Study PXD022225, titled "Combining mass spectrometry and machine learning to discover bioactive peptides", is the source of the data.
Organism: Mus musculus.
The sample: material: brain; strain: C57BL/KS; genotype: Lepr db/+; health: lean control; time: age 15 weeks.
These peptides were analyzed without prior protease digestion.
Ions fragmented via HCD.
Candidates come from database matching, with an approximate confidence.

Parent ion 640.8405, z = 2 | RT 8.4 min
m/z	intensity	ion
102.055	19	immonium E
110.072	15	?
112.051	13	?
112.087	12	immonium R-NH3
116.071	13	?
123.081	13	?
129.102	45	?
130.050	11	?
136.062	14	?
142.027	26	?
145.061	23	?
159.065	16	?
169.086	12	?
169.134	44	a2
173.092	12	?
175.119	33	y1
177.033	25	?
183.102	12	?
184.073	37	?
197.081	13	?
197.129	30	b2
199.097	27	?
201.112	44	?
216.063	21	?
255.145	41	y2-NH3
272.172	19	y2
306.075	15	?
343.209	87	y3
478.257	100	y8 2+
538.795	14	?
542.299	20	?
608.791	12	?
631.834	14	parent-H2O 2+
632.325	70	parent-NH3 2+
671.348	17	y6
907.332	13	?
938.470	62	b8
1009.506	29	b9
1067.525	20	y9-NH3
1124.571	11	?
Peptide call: PVEQRAQEAPR (99%)
Modified residues: none
Formula: C53H89N19O18
Monoisotopic mass: 1279.6633 Da
Precursor error: +2.5 ppm
Explained intensity: 56%
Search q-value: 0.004
Source protein: Cholecystokinin (Cck, P09240)
Precursor neutral mass: 1279.666 Da
Residues the ladder does not order: P1-V2, Q4-R5, A6-E8